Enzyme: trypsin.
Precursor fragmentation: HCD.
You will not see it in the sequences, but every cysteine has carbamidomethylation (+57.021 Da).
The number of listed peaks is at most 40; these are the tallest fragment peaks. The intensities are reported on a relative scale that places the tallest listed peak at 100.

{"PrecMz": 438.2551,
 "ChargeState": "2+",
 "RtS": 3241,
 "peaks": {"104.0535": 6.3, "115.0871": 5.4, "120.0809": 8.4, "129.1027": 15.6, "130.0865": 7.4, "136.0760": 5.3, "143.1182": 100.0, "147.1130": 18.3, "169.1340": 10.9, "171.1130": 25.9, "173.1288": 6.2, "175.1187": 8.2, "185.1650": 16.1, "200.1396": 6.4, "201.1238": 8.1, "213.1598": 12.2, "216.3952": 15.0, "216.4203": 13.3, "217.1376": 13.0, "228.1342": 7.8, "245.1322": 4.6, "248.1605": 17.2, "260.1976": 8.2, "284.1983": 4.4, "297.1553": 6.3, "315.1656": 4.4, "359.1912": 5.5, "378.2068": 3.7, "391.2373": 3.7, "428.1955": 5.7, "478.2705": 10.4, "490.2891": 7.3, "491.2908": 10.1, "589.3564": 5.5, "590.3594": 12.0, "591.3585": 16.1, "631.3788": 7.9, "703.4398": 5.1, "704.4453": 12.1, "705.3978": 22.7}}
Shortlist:
1. GLGGISMLK - confident
Backbone bonds with an ion: 7 of 8
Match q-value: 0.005
Explained peaks: y1 at 147.1130; y2 at 260.1976; y3 at 391.2373; y4 at 478.2705; y5 at 591.3585; y7 at 705.3978; b2 at 171.1130; b3 at 228.1342; y1-18 at 129.1027; y1-17 at 130.0865; a2 at 143.1182; a3 at 200.1396; int. IS-28 at 173.1288; int. IS at 201.1238; int. ML-28 at 217.1376; int. ML at 245.1322; int. GGIS at 315.1656; M immonium at 104.0535